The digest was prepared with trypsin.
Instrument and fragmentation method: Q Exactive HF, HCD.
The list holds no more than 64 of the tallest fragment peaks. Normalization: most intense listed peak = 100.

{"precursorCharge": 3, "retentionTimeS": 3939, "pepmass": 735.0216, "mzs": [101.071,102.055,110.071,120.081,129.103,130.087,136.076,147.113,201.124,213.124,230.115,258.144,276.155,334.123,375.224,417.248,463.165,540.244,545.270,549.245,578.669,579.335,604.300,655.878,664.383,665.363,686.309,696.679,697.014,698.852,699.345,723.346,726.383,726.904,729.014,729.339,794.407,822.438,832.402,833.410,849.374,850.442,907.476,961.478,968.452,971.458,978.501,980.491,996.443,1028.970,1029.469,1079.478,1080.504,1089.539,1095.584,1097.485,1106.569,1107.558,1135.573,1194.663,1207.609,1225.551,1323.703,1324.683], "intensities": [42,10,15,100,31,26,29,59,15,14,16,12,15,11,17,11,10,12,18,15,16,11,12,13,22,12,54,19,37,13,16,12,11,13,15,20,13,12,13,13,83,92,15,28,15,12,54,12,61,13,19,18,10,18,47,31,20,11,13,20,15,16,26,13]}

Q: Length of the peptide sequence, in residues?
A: Residues: 18.

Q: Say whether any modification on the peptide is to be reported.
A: The answer is no.

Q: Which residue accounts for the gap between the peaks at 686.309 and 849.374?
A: The distance between the peaks is 163.065, which fits the residue mass of tyrosine (Y), 163.063.

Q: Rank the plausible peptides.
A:
* DIREGDYFTQQGEFRVDK - 0.99

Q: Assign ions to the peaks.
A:
147.11	y1
664.38	y5
850.44	y7
978.50	y8
1106.57	y9
1207.61	y10
604.30	y10++
696.68	y17+++
686.31	b6
849.37	b7
996.44	b8
1097.49	b9
549.25	b9++
1225.55	b10
971.46	b16++
1028.97	b17++
129.10	y1-H2O
130.09	y1-NH3
833.41	y7-NH3
961.48	y8-NH3
1089.54	y9-NH3
545.27	y9-NH3++
1079.48	b9-H2O
540.24	b9-H2O++
201.12	a2
968.45	a8
729.01	p-H2O+++
729.34	p-NH3+++
230.12	int(TQ)
101.07	imm. Q
102.06	imm. E
120.08	imm. F
136.08	imm. Y
697.01	y17+++ M+1
1029.47	b17++ M+1